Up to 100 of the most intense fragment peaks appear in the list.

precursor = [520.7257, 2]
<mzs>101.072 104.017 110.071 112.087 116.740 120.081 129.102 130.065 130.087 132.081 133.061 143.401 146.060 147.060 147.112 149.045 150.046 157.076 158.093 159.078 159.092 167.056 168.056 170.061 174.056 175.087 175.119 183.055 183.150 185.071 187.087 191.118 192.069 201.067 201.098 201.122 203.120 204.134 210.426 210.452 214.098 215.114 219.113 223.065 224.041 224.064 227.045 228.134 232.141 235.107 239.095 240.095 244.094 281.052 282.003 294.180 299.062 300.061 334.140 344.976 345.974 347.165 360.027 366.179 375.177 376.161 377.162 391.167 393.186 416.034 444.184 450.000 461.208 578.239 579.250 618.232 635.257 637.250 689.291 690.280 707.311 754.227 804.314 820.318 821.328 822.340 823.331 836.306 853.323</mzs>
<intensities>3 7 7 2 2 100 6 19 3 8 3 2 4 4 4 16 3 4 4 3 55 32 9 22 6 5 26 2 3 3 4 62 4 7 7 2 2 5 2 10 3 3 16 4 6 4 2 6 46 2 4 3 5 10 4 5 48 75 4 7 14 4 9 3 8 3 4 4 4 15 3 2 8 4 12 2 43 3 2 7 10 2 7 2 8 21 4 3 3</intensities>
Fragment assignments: 101.072 imm. Q, 112.087 imm. R-17, 120.081 imm. F, 158.093 y1-17, 159.092 imm. W, 175.119 y1, 191.118 a2, 219.113 b2, 334.140 b3, 375.177 y2-18, 376.161 y2-17, 393.186 y2, 444.184 b4-18, 579.250 y4, 690.280 y5-17, 707.311 y5, 822.340 y6
First choice: AFDQGEW[Dioxidation]R (more likely than not)

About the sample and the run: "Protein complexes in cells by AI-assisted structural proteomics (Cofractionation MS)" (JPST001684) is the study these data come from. Species sampled: Bacillus subtilis subsp. subtilis str. 168. The sample: strain: 168. Proteolysis: trypsin. MS instrument: Q Exactive.